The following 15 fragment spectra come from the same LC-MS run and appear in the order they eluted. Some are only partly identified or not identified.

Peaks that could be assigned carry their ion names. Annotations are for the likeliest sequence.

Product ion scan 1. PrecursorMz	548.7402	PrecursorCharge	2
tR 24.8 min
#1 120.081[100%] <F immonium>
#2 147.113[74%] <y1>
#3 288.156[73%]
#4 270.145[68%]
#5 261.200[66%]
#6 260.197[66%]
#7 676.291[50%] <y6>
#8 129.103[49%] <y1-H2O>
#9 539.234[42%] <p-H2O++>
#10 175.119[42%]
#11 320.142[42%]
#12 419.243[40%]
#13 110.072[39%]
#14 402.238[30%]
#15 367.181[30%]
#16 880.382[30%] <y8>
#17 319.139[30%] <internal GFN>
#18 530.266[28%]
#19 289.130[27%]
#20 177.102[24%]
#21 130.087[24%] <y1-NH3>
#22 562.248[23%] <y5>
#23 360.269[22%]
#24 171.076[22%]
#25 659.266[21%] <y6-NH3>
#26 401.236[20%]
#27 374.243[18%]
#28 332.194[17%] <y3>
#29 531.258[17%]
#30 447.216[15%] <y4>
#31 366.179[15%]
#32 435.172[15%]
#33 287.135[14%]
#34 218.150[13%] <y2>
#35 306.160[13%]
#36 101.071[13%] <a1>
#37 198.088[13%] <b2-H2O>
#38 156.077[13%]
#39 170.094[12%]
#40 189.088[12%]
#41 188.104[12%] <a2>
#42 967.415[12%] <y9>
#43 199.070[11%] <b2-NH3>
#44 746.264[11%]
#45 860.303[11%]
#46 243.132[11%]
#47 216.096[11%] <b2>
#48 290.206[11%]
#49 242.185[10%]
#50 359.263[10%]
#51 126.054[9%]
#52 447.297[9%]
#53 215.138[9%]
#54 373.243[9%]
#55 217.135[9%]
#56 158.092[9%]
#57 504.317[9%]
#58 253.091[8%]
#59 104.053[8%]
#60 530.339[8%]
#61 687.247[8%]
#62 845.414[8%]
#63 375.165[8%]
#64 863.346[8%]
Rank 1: QSGFNDDNAK as its M+1 isotope
Confidence: high
Not ruled out: none found
Bonds covered: 8 of 9 | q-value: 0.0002

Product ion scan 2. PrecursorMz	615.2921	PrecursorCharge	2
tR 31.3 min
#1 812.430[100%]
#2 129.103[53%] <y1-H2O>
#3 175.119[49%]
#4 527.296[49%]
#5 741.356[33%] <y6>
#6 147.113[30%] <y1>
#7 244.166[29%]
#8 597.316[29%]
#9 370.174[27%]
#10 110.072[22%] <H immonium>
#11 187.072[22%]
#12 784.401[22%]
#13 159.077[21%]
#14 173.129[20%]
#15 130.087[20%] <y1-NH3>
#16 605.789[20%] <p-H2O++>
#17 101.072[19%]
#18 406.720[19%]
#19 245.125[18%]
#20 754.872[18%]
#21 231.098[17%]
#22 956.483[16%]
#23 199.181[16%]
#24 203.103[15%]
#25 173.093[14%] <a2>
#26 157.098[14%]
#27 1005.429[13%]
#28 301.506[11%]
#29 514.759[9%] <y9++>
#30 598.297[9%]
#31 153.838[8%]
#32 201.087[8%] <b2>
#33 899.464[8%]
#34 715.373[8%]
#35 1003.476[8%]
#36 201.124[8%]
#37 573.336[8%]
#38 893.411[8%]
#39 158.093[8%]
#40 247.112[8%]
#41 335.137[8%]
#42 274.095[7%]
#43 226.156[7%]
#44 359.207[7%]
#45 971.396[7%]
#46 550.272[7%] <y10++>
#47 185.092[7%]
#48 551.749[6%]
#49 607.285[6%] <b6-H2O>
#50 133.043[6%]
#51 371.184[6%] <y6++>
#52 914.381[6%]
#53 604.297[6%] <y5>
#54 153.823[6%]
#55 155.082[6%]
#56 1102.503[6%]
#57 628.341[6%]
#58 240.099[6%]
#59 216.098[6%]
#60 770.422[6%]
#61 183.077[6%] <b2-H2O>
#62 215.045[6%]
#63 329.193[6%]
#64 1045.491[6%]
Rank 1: EATSVHDLNDK as its M+1 isotope
Confidence: fairly high
Not ruled out: none found
Bonds covered: 5 of 10 | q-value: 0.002

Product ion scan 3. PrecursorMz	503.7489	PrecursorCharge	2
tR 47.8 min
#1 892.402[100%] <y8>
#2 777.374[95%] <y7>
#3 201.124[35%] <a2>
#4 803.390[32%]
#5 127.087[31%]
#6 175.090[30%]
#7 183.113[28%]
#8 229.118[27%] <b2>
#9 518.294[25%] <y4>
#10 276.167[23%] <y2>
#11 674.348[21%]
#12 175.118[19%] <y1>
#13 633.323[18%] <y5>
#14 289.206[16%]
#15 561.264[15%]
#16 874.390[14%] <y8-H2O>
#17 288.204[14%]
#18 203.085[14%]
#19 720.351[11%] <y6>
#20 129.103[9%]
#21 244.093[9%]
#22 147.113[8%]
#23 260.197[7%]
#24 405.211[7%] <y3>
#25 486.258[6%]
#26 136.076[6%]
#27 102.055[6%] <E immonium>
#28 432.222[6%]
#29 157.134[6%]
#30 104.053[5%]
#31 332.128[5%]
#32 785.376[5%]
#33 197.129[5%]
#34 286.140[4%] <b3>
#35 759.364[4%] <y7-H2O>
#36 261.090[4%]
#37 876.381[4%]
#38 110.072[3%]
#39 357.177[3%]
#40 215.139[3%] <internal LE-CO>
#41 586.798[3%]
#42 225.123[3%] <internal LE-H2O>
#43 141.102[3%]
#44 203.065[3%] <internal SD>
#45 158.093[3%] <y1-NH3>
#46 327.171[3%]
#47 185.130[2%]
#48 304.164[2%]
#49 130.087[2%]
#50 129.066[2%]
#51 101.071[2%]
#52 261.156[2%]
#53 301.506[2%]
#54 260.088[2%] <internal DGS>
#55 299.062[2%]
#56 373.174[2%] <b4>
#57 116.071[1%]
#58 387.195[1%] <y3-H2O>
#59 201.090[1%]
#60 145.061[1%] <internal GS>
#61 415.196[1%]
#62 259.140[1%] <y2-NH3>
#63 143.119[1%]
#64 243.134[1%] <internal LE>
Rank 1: IDGSDLETR as its M+1 isotope
Confidence: high
Not ruled out: none found
Bonds covered: 8 of 8 | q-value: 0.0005

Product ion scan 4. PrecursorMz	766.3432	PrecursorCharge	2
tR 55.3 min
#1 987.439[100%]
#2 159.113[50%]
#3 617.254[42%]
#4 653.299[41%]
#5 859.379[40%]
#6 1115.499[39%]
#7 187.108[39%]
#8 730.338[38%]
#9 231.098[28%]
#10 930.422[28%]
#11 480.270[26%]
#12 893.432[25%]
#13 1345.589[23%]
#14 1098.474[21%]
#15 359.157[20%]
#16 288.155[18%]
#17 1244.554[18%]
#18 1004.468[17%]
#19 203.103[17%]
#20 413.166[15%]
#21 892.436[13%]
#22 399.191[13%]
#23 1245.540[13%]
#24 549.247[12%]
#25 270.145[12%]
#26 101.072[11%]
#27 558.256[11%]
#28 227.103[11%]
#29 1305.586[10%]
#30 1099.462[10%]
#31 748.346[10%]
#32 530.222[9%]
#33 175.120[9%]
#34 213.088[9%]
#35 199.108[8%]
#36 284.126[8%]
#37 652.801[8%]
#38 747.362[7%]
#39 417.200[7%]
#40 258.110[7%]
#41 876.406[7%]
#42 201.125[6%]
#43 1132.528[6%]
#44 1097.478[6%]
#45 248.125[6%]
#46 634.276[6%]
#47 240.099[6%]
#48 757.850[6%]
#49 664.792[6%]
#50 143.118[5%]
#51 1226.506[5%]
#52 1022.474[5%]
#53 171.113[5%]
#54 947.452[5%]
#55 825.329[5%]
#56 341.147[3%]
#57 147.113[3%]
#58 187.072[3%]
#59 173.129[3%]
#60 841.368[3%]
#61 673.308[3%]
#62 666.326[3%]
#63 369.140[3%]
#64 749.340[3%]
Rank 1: unassigned

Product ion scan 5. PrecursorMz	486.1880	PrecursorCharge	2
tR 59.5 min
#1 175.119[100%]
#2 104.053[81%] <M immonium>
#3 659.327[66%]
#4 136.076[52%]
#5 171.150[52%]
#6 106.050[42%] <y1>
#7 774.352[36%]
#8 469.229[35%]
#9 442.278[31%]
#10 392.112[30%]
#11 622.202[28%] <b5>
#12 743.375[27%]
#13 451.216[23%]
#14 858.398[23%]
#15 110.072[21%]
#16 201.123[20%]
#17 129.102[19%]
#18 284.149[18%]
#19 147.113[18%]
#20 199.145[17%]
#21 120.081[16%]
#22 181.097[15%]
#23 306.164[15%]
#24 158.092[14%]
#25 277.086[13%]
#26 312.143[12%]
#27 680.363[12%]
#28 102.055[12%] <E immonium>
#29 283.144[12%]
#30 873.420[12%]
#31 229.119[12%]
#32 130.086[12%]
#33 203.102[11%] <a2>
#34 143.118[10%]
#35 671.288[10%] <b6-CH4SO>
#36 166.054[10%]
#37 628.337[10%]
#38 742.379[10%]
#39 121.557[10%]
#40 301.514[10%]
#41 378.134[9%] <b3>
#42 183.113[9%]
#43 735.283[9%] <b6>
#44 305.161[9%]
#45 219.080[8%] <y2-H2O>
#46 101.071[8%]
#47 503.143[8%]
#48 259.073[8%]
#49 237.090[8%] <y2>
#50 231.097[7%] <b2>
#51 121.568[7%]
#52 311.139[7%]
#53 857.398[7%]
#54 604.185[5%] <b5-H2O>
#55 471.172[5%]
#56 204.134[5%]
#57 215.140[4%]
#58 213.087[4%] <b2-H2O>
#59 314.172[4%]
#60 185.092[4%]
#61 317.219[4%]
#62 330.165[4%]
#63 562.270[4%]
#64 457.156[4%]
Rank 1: TEM[+15.9949]EDLMS
Confidence: medium
Not ruled out: none found

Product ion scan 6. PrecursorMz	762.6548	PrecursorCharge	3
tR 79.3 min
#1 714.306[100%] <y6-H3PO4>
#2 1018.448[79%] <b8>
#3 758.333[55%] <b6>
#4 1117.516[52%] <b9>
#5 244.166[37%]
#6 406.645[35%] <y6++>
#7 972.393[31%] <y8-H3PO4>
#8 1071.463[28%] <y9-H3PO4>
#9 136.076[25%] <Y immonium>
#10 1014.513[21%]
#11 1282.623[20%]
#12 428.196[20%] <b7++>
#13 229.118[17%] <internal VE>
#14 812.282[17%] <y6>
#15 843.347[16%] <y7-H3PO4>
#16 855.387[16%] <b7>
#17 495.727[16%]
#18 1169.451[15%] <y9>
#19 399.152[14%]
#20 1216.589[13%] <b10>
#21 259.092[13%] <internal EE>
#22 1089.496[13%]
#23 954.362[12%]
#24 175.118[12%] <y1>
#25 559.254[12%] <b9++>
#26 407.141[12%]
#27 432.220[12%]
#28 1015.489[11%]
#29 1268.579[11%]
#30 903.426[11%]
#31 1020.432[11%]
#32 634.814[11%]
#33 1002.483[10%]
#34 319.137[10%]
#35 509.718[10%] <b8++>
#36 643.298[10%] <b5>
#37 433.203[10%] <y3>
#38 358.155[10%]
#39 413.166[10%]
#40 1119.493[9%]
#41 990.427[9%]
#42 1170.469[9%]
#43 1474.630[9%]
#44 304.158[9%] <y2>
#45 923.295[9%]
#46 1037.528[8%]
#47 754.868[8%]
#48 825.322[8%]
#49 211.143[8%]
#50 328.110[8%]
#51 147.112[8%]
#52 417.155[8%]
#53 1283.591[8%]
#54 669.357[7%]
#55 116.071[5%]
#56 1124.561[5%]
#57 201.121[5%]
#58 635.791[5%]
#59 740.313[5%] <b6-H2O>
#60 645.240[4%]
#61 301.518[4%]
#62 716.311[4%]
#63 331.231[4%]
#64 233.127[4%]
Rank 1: LREEDDPYVVEEPS[+79.9663]DEER
Confidence: fairly high
Not ruled out: none found
Bonds covered: 10 of 17 | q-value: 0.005

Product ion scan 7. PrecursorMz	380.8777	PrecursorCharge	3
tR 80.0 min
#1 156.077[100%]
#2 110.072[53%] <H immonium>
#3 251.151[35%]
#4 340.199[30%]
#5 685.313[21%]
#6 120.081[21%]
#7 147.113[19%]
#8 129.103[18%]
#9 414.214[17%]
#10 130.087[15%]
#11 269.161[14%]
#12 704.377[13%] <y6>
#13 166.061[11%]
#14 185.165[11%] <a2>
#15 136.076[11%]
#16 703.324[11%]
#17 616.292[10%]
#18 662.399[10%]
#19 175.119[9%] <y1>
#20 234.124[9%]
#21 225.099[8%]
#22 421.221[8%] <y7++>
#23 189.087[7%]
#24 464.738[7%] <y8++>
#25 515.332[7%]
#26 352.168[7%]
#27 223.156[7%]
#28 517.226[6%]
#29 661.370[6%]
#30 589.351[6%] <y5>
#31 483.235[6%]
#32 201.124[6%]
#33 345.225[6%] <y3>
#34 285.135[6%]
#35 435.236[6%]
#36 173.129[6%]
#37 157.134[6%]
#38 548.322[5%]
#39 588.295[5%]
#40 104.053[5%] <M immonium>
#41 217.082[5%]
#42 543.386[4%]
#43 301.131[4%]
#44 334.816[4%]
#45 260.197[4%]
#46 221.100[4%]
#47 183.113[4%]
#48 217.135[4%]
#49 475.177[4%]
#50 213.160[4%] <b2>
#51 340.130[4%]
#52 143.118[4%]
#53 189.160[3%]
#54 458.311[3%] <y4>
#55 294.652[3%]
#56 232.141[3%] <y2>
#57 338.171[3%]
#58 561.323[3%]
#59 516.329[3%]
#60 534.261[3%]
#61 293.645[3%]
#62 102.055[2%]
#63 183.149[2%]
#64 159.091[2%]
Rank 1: VISHDMLLGR
Confidence: high
Not ruled out: none found
Bonds covered: 8 of 9 | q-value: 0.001 | Termini: one end was not made by the enzyme

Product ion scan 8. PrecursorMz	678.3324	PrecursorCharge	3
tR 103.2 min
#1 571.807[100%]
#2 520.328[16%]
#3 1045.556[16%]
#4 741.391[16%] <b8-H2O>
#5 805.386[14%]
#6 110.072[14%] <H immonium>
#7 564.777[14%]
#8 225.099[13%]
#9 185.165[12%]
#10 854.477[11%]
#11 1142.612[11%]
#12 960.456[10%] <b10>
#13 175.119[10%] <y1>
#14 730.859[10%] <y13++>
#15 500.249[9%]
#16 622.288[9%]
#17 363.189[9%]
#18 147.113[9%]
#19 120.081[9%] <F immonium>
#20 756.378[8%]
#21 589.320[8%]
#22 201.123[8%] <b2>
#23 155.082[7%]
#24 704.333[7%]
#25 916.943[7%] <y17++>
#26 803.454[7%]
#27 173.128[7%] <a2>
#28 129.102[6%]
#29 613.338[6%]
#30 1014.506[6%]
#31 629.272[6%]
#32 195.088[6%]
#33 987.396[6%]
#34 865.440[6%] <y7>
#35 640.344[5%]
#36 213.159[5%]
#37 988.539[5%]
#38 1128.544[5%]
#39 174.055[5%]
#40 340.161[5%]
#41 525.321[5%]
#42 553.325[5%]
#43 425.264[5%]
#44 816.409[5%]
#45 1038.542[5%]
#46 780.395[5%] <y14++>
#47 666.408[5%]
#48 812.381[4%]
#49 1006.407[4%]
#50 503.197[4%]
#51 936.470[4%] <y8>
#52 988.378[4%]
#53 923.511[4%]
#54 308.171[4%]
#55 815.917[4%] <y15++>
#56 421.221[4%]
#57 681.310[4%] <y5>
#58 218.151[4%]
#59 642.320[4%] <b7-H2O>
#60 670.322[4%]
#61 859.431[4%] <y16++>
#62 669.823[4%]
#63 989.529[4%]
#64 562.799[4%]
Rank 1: ISN[+0.9840]SAVSVSNHAALAQFC[+57.0215]R
Confidence: fairly high
Not ruled out: none found
Bonds covered: 10 of 18

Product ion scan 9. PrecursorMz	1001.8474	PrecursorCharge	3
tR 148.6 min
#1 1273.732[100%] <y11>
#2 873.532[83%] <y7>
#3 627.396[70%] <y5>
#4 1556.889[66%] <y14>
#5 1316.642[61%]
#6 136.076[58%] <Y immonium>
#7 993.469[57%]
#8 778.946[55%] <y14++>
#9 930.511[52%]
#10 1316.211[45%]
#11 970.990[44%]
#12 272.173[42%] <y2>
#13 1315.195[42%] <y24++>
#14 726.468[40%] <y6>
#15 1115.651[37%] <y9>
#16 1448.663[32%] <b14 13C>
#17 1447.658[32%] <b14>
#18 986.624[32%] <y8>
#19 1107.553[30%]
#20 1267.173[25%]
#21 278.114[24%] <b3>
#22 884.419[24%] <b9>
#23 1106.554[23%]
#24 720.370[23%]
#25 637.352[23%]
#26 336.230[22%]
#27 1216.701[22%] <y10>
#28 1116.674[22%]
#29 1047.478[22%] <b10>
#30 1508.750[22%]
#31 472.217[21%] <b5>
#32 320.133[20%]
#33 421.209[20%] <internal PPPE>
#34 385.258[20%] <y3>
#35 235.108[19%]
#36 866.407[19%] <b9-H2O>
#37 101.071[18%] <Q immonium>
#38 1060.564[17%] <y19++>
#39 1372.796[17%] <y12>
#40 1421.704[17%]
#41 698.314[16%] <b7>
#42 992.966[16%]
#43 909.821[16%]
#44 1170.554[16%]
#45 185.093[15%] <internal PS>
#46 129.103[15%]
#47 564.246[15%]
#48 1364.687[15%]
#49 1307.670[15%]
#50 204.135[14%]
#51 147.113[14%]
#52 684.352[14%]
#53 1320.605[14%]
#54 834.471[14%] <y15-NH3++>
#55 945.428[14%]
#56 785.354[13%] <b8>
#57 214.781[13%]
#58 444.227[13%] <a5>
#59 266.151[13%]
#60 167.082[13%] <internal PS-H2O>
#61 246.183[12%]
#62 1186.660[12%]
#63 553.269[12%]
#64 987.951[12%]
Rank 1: YGGPPPESVYSGQQPSVGTEIFVGK[+57.0215]IPR
Confidence: medium
Not ruled out: none found

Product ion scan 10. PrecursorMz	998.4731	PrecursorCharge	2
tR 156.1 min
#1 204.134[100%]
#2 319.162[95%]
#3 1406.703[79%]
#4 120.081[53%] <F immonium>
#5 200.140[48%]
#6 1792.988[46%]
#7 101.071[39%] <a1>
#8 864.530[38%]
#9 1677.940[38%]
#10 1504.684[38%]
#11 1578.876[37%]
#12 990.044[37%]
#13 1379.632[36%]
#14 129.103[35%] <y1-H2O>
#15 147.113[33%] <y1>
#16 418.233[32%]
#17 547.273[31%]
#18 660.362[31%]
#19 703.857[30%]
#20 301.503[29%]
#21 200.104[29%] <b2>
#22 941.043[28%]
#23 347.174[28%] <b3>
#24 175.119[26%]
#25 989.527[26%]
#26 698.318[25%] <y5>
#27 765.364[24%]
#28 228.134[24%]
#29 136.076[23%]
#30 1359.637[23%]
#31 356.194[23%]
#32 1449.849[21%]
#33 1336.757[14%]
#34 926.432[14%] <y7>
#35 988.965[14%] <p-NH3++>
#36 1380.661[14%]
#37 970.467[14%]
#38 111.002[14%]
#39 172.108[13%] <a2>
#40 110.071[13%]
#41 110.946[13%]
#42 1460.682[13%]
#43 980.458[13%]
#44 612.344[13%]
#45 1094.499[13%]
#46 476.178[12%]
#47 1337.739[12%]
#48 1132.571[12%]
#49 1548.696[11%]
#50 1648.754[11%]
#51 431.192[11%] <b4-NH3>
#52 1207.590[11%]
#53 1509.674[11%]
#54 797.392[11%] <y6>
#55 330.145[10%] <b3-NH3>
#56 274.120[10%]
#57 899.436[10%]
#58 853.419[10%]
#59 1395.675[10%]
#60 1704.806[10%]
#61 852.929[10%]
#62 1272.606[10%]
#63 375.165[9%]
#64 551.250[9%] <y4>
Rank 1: QAFTSTSTMIEVFM[+15.9949]QEK as its M+2 isotope
Confidence: fairly high
Not ruled out: none found
Bonds covered: 7 of 16 | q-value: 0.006

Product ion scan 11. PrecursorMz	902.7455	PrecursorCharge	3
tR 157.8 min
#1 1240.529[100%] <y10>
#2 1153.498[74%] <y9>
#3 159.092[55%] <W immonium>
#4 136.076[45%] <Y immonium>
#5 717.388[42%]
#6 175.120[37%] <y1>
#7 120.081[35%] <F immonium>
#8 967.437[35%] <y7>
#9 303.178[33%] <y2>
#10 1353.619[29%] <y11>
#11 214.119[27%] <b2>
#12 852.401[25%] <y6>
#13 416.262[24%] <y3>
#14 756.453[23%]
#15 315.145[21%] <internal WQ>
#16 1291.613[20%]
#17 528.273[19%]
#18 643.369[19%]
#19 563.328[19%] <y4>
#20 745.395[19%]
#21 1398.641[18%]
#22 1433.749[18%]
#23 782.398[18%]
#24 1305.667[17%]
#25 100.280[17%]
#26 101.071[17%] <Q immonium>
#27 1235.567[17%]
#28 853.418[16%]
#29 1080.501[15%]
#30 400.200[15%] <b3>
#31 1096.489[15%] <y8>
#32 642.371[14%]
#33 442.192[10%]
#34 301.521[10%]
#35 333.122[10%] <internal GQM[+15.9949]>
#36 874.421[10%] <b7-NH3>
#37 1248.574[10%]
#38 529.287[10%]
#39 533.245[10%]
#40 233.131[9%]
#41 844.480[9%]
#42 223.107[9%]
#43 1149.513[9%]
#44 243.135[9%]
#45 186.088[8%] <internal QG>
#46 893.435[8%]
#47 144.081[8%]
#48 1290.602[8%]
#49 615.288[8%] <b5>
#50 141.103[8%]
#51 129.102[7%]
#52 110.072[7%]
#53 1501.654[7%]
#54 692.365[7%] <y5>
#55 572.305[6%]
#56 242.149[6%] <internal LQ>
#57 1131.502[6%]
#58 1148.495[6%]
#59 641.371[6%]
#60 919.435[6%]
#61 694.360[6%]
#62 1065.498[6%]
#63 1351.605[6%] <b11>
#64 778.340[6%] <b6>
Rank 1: VNWQSYLQGQM[+15.9949]ISGEDC[+57.0215]EFIQR as its M+2 isotope
Confidence: high
Not ruled out: none found
Bonds covered: 15 of 21 | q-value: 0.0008

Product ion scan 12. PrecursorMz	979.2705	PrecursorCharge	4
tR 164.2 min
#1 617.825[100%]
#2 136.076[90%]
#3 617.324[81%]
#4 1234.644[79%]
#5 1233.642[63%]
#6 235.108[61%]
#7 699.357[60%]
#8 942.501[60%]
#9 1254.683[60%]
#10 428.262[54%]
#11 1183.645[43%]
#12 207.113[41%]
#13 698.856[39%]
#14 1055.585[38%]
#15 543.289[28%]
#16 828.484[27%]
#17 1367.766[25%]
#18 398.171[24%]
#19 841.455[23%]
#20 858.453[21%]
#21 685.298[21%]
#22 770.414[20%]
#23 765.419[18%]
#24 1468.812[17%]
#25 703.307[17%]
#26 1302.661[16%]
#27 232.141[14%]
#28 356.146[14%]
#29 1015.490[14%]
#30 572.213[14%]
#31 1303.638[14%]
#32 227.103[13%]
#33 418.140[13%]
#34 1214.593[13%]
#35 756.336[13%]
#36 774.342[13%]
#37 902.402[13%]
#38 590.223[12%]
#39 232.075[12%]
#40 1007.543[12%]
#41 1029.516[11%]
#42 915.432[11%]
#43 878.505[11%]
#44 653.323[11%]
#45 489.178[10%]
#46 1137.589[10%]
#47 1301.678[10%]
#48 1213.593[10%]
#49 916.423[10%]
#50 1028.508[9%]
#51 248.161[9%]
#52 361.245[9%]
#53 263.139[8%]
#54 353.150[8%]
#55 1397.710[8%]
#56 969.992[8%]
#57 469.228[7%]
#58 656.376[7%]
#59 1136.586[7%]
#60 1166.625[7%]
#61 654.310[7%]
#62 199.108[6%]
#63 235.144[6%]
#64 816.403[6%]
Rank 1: unassigned

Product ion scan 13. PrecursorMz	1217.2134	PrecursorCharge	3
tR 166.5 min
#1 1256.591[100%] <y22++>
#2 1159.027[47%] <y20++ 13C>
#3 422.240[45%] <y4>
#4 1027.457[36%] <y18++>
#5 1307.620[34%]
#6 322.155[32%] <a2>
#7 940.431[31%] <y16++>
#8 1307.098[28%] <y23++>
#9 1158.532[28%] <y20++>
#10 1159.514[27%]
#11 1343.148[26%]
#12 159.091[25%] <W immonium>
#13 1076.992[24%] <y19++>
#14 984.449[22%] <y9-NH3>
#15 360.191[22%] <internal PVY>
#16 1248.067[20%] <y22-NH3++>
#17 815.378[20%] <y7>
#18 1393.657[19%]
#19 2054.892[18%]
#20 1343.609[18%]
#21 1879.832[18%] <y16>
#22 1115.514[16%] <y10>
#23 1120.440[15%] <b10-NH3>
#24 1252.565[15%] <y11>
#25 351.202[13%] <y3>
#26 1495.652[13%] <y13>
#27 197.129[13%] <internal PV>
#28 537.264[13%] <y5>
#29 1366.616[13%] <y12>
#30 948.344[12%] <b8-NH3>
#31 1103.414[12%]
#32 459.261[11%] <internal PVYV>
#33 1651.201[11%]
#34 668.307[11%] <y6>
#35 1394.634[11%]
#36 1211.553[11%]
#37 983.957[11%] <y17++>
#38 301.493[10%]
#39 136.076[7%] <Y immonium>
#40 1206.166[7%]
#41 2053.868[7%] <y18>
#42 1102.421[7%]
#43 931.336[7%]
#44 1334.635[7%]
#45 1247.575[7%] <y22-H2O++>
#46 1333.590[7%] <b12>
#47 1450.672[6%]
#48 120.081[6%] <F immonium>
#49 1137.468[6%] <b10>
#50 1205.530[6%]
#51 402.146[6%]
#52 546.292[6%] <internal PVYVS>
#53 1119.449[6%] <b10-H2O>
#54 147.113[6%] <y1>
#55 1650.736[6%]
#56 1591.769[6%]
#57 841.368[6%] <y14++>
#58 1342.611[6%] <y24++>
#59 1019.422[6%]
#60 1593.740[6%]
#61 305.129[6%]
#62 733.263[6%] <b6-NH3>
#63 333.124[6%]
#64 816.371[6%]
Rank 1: WYN[+0.9840]GNNNTATPVYVSSPTWENHNSVFMDAGFK as its M+1 isotope
Confidence: medium
Not ruled out: WYNGNN[+0.9840]NTATPVYVSSPTWENHNSVFMDAGFK as its M+1 isotope [very low]; WYNGN[+0.9840]NNTATPVYVSSPTWENHNSVFMDAGFK as its M+1 isotope [very low]

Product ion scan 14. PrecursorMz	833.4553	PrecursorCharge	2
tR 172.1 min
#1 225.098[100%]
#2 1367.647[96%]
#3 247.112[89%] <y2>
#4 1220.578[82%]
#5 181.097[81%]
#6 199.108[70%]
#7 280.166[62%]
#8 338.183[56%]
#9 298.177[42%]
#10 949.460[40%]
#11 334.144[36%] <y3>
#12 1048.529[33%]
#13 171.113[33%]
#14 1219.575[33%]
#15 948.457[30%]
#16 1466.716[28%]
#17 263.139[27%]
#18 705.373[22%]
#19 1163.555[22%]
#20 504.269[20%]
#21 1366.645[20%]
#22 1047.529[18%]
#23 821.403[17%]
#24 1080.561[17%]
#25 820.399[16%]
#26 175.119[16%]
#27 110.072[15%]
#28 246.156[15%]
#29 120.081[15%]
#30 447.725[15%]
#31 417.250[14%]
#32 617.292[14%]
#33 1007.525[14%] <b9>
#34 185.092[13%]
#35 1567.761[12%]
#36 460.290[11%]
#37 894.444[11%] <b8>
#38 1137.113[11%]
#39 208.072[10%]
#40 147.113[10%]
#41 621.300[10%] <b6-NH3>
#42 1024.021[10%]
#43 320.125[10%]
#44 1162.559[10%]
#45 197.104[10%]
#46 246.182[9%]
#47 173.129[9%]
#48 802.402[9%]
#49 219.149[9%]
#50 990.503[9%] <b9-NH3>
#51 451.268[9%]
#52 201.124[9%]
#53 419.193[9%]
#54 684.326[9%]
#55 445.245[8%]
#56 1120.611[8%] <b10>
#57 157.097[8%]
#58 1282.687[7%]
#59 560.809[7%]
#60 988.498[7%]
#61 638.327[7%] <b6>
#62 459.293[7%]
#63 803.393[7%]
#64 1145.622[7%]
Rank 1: QQGPQVQQIILVSPM
Confidence: fairly high
Not ruled out: none found
Bonds covered: 6 of 14 | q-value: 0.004 | Termini: one end was not made by the enzyme

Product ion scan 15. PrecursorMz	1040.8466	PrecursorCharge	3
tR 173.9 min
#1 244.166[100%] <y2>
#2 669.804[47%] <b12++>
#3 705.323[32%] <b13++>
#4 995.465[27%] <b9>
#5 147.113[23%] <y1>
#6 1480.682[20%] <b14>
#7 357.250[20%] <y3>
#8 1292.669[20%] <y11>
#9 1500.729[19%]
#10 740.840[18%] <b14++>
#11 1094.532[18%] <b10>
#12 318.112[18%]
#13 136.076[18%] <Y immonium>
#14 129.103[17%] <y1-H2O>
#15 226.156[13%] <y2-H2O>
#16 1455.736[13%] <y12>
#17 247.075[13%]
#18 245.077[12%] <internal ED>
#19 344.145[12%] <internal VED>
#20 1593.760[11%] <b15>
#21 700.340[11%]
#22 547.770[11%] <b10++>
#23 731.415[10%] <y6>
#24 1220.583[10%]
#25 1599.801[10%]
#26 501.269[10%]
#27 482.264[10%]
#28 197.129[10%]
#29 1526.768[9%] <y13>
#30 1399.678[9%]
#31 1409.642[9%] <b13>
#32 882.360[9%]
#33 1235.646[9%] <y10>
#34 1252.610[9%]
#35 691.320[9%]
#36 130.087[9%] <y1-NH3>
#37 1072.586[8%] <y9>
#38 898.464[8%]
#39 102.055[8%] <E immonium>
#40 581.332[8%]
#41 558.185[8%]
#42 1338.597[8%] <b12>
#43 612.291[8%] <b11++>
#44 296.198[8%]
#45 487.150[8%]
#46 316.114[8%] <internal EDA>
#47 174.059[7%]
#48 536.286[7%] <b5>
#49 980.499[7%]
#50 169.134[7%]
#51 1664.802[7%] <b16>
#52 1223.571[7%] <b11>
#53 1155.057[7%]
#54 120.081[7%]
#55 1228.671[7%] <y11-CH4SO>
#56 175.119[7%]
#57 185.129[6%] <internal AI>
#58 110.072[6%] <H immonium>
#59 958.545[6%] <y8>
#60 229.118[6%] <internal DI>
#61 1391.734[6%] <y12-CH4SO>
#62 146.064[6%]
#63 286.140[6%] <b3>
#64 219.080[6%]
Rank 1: ADVIHAC[+57.0215]DIVEDAAIAYGYNNIQM[+15.9949]VIPK as its M+1 isotope
Confidence: high
Not ruled out: none found
Bonds covered: 18 of 27 | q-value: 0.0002

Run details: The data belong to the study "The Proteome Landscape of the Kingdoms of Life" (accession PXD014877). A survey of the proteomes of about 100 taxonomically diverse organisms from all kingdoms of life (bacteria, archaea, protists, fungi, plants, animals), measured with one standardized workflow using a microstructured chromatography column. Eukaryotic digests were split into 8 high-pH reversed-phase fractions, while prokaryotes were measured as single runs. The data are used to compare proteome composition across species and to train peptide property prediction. Sample conditions: organism: Gallus gallus; fraction: high-pH fraction 7. The protease here was trypsin. Instrument = Q Exactive; fragmentation = HCD.